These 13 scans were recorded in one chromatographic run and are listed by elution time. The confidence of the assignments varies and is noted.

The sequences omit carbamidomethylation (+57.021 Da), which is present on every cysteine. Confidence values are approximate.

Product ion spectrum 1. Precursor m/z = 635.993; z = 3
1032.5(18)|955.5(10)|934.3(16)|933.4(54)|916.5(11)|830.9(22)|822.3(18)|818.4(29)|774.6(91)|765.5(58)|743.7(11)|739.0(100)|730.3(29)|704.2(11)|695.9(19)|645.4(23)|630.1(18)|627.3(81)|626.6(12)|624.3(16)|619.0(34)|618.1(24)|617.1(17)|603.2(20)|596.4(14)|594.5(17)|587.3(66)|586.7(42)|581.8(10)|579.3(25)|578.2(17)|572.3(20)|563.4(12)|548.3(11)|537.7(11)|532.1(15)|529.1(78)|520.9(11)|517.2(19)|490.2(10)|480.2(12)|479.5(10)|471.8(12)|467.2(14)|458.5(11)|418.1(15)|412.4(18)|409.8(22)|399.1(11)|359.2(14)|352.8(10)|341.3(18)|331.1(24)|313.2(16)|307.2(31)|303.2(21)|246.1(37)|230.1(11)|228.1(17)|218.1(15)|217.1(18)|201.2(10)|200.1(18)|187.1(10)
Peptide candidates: no peptide assigned
Precursor neutral mass: 1904.957 Da

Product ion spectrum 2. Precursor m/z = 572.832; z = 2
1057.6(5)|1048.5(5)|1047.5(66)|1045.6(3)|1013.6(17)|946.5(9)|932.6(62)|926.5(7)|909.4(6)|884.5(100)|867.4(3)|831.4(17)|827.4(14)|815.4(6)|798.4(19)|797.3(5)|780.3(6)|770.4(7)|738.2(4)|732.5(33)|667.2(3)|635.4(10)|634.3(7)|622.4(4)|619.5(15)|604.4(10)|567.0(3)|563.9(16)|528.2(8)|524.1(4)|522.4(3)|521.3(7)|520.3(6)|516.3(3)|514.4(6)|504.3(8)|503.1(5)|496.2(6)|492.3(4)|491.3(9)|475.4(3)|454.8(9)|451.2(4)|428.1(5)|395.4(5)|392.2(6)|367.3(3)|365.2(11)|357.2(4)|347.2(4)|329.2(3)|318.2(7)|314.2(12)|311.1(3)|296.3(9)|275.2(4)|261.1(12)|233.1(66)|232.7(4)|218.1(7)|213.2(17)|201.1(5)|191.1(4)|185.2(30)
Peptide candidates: none found
Precursor neutral mass: 1143.649 Da

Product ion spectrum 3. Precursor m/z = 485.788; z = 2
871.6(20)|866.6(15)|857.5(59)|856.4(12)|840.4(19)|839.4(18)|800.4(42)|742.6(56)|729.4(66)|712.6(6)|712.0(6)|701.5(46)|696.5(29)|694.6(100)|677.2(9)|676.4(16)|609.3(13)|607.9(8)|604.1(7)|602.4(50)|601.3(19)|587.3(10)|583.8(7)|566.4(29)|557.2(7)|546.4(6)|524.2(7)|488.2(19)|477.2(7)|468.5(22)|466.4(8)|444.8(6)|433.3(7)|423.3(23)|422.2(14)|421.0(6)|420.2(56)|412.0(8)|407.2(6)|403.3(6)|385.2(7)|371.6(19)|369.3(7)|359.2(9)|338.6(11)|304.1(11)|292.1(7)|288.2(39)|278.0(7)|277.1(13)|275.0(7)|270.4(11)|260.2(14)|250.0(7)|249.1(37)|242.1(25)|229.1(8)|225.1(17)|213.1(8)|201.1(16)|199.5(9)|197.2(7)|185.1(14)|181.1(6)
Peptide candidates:
- LQQLEALR | 0.95
PTMs: none | Monoisotopic mass: 969.5607 Da | Matched intensity: 23% | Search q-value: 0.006 | Precursor neutral mass: 969.561 Da
Fragment matches:
729.4: y6
857.5: y7
288.2: y2
242.1: b2
488.2: y4
840.4: y7-NH3
601.3: y5
225.1: b2-NH3
359.2: y3

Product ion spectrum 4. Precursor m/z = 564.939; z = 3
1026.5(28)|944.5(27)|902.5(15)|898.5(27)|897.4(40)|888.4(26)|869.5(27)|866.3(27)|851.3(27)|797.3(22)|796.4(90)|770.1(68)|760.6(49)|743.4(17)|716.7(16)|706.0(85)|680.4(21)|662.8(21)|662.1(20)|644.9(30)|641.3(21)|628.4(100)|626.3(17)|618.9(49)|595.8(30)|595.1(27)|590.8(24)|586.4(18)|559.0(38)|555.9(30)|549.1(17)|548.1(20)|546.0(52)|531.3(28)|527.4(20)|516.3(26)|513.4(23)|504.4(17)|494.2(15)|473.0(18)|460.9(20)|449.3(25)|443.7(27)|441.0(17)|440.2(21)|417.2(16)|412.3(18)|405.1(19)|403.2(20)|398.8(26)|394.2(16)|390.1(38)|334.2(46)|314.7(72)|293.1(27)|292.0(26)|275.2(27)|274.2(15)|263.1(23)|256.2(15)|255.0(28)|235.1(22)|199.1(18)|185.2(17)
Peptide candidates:
- GSEEHTPLVDPQMPR | 0.65
Precursor neutral mass: 1691.795 Da
Fragment matches:
628.4: y5
314.7: y5++
546.0: y14+++
559.0: prec-H2O+++
531.3: y4
851.3: b8
513.4: y4-H2O
641.3: b6
403.2: y3 or b4
743.4: y6
274.2: b3

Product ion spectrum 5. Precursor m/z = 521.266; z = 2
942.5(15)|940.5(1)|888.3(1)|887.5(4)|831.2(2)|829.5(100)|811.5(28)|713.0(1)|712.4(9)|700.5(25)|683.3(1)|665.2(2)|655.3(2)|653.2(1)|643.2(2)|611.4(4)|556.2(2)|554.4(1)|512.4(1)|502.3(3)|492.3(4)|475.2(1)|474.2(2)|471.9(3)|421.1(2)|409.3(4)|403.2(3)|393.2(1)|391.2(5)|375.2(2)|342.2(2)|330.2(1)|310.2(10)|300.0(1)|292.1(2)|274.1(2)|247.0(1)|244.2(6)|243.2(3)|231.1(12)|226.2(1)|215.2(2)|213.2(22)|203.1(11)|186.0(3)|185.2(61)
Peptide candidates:
- TEVTGYFPK | 0.98
PTMs: none | Monoisotopic mass: 1040.5179 Da | Matched intensity: 27% | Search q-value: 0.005 | Precursor neutral mass: 1040.517 Da
Fragment matches:
811.5: y7
213.2: b2-H2O
231.1: b2
203.1: a2
712.4: y6
244.2: y2
391.2: y3
611.4: y5
403.2: a4

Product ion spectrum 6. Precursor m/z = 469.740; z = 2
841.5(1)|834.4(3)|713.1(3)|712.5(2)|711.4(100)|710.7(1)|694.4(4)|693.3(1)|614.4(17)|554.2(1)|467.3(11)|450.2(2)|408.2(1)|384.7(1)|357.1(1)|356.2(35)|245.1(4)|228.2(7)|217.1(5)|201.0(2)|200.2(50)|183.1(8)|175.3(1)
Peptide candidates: no reliable match
Precursor neutral mass: 937.465 Da

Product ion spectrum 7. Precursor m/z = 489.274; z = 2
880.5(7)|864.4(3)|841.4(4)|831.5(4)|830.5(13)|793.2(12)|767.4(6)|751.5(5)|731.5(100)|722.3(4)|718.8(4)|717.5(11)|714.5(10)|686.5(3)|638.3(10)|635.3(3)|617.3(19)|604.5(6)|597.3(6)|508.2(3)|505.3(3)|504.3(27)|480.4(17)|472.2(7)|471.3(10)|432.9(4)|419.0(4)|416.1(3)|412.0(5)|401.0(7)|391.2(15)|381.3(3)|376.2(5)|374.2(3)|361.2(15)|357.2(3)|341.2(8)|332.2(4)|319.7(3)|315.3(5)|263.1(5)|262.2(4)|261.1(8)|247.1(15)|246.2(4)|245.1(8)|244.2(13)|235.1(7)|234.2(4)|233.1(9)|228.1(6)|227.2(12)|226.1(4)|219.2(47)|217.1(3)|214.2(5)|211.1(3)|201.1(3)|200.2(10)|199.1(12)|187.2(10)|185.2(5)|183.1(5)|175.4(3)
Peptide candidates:
- FVNLISER | 0.90
PTMs: none | Monoisotopic mass: 976.5342 Da | Matched intensity: 47% | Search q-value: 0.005 | Precursor neutral mass: 976.533 Da
Fragment matches:
731.5: y6
219.2: a2
504.3: y4
617.3: y5
480.4: prec-H2O++
361.2: b3
247.1: b2
391.2: y3
830.5: y7
831.5: y7 iso1
374.2: y3-NH3
505.3: y4 iso1

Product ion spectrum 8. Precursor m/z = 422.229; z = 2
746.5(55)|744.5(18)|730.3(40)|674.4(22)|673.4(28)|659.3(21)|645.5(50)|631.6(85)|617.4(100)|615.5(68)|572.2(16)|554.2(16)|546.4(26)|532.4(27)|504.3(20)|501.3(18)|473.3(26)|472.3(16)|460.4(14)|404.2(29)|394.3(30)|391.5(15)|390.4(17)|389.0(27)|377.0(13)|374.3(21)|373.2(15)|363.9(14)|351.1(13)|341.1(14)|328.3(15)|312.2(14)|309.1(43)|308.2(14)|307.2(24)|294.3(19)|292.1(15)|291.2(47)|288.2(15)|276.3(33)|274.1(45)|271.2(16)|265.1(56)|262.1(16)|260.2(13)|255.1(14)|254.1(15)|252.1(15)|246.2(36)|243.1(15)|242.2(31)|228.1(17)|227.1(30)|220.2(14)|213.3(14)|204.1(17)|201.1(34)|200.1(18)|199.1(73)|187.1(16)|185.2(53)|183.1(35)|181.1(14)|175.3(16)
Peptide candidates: unidentified
Precursor neutral mass: 842.443 Da

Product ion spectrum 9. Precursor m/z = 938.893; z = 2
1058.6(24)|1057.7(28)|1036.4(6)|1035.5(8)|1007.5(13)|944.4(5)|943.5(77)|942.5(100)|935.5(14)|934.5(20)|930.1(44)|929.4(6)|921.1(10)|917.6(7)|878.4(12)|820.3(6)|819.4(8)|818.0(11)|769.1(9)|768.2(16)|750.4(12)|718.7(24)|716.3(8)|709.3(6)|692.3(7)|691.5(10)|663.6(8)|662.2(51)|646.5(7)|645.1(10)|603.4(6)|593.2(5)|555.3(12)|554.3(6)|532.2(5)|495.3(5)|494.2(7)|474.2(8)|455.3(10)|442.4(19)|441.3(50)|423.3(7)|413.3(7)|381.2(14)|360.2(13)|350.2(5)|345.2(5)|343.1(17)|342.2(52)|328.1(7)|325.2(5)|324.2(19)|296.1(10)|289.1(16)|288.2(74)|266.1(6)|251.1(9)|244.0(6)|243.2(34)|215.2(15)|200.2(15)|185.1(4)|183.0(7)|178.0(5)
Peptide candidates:
- AQCYMDTEQFEEAVR | 0.90
PTMs: only the fixed ones | Monoisotopic mass: 1875.7767 Da | Matched intensity: 18% | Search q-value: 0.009 | Precursor neutral mass: 1875.771 Da
Fragment matches:
342.2: b3-H2O
930.1: prec-H2O++
200.2: b2
1007.5: y8
360.2: b3
750.4: y6
878.4: y7
474.2: y4
183.0: b2-NH3
603.4: y5
345.2: y3

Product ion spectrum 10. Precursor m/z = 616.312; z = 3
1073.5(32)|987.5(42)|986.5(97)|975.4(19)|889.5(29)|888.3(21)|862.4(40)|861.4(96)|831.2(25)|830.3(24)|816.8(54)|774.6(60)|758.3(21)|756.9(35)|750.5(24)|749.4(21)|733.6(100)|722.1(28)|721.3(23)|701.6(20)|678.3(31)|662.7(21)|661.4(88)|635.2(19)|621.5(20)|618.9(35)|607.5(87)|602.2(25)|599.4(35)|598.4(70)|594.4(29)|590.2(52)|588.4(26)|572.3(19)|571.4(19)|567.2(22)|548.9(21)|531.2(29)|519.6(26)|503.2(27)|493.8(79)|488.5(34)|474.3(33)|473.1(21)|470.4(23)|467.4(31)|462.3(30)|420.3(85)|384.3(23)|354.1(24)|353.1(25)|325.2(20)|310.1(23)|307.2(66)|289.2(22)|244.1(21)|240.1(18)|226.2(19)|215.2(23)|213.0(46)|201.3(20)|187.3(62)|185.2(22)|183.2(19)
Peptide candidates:
- RLNFSDQPDLAQWTR | 0.99
PTMs: none | Monoisotopic mass: 1845.9122 Da | Matched intensity: 31% | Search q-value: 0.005 | Precursor neutral mass: 1845.914 Da
Fragment matches:
986.5: y8
861.4: b7
661.4: y5
493.8: y8++
774.6: y6
590.2: y4
987.5: y8 iso1
862.4: b7 iso1
1073.5: b9
462.3: y3
531.2: b4
889.5: y7
384.3: b3
548.9: y9-H2O++

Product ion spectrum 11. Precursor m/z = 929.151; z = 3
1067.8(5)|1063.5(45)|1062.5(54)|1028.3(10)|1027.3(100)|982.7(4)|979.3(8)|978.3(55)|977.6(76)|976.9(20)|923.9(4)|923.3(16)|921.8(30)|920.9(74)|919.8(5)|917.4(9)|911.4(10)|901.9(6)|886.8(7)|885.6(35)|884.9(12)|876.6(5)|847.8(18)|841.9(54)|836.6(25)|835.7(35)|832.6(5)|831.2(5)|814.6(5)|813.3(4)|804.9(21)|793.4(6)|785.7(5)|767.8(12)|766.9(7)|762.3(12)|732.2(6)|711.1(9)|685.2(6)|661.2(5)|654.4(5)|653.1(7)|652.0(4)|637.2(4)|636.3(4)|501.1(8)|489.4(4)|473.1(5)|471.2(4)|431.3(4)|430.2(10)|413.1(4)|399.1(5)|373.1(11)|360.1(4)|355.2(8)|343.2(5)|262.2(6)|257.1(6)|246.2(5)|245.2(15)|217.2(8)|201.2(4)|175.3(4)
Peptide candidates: not identified
Precursor neutral mass: 2784.431 Da

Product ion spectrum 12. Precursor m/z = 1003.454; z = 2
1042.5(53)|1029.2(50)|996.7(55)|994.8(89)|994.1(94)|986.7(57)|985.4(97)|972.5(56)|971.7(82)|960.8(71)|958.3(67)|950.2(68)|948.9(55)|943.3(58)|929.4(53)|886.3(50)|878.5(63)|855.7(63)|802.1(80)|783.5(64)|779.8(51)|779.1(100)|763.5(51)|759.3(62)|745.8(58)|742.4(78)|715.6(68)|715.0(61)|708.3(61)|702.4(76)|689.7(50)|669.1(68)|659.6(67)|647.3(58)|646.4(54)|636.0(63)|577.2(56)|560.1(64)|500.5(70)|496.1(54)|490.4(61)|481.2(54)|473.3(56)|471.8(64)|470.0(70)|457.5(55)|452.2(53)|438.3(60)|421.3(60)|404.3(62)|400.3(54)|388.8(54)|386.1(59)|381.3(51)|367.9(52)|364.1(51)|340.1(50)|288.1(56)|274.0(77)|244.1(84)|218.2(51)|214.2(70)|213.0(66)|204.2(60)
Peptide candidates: no reliable match
Precursor neutral mass: 2004.893 Da

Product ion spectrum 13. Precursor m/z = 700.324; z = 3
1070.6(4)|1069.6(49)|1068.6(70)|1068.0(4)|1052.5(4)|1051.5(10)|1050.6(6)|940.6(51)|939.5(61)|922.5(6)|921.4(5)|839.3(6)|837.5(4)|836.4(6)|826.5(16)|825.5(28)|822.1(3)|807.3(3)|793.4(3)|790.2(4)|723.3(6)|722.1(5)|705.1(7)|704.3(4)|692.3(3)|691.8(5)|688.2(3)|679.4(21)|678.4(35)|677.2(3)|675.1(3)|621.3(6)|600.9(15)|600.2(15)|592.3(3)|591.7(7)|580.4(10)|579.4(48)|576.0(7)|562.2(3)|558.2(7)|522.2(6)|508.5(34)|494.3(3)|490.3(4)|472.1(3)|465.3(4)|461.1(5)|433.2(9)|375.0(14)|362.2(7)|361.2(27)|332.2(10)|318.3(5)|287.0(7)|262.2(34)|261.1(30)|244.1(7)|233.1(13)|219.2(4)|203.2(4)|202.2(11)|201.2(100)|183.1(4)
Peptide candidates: none found
Precursor neutral mass: 2097.950 Da

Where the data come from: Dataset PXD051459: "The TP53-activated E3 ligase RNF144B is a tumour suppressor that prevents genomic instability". Sample: Mus musculus. The study asks which proteins the TP53 target E3 ubiquitin ligase RNF144B controls during suppression of transformation. Oncogene-expressing (E1A and HRas G12V) mouse embryonic fibroblasts carrying a control shRNA against Renilla luciferase or an shRNA against Rnf144b were compared by label-free steady-state proteomics in three biological replicates each. Sample conditions: material: oncogene-expressing (E1A, HRas G12V) mouse embryonic fibroblasts; genotype: control shRNA (Renilla); medium: DMEM with 10% FBS. Proteolytic enzyme: trypsin. Fragmentation was carried out by HCD, with Orbitrap Eclipse as the instrument. MS2 resolution: low (0.5 m/z tolerance).